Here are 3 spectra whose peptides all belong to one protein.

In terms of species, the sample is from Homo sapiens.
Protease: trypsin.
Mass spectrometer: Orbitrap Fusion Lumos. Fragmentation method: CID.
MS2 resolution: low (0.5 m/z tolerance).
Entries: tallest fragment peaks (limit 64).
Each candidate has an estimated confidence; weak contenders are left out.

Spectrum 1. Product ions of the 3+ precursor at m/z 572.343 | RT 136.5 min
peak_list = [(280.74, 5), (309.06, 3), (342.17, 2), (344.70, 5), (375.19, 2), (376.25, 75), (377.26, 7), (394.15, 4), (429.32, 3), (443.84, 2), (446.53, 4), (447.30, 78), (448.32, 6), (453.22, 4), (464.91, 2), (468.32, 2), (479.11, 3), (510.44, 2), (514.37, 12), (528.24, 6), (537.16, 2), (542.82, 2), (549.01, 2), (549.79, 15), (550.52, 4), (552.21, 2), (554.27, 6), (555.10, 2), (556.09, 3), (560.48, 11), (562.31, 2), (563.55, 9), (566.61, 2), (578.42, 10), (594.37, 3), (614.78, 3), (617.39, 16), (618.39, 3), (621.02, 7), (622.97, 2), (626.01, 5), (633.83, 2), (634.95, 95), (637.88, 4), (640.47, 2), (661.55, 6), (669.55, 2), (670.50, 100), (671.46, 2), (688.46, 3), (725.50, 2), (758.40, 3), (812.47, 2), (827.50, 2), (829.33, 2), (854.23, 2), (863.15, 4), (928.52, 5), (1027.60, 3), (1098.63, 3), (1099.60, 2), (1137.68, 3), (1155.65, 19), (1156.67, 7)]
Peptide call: LDLSVTEAVVAGIAK[TMT6plex]
Probability correct: 0.99
Not ruled out: none close
Peak identities: {"376.25": "y1", "447.30": "y2", "560.48": "y3", "280.74": "y3++", "617.39": "y4", "688.46": "y5", "344.70": "y5++", "443.84": "y7++", "594.37": "y10++", "342.17": "b3", "528.24": "b5", "758.40": "b7", "928.52": "b9", "1027.60": "b10", "514.37": "b10++", "1098.63": "b11", "549.79": "b11++", "1155.65": "b12", "578.42": "b12++", "634.95": "b13++", "670.50": "b14++", "377.26": "y1 isotope", "448.32": "y2 isotope", "618.39": "y4 isotope", "1099.60": "b11 isotope", "1156.67": "b12 isotope"}

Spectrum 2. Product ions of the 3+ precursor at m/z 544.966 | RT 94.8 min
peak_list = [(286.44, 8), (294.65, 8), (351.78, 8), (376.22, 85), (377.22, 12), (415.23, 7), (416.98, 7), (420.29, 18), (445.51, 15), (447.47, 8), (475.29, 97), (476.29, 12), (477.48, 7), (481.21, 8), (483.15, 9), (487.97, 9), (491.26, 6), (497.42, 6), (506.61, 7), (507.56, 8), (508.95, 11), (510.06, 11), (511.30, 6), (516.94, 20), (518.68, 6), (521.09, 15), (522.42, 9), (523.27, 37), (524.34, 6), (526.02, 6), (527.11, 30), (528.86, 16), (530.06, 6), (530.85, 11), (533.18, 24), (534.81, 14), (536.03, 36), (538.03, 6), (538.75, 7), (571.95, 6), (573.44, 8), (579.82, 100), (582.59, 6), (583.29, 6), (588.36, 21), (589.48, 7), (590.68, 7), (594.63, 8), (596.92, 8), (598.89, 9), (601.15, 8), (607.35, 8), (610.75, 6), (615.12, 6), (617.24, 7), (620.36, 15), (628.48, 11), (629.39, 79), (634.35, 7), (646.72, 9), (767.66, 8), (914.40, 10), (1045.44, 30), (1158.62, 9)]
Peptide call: ESGVDIAAGNMLVK[TMT6plex]
Probability correct: 0.99
Not ruled out: none close
Peak identities: {"376.22": "y1", "475.29": "y2", "588.36": "y3", "294.65": "y3++", "481.21": "y7++", "516.94": "y8++", "573.44": "y9++", "601.15": "b6", "914.40": "b10", "1045.44": "b11", "523.27": "b11++", "1158.62": "b12", "579.82": "b12++", "629.39": "b13++", "583.29": "b6-H2O", "620.36": "b13-H2O++", "377.22": "y1 isotope", "476.29": "y2 isotope", "589.48": "y3 isotope"}

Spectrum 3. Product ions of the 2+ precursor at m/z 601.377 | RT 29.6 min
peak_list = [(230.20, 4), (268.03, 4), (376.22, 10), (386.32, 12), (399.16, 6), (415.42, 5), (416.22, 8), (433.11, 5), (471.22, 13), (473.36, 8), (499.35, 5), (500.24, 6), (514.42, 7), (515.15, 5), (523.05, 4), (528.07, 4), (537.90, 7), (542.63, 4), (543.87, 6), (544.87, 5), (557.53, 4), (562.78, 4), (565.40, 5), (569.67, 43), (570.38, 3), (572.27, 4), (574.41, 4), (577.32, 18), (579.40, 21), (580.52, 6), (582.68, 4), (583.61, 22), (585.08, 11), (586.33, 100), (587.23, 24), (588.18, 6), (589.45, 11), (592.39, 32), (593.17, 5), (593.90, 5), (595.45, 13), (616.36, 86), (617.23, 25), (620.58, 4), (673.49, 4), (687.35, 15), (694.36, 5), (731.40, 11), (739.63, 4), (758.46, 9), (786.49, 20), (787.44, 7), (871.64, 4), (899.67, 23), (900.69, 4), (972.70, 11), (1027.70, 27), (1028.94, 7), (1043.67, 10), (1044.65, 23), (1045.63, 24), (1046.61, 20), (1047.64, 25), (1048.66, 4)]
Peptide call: IK[TMT6plex]DTVLQR
Probability correct: 0.99
Not ruled out: none close
Peak identities: {"416.22": "y3", "616.36": "y5", "731.40": "y6", "471.22": "b2", "586.33": "b3", "687.35": "b4", "786.49": "b5", "899.67": "b6", "1027.70": "b7", "399.16": "y3-NH3", "758.46": "a5", "592.39": "p-H2O++", "587.23": "b3 isotope", "617.23": "y5 isotope", "787.44": "b5 isotope", "900.69": "b6 isotope"}

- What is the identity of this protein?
  Trifunctional purine biosynthetic protein adenosine-3 (GART, P22102).

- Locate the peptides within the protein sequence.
  IKDTVLQR (250-257), ESGVDIAAGNMLVK (439-452), LDLSVTEAVVAGIAK (543-557).

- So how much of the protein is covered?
  Covered: 37 of 1010 residues = 4%.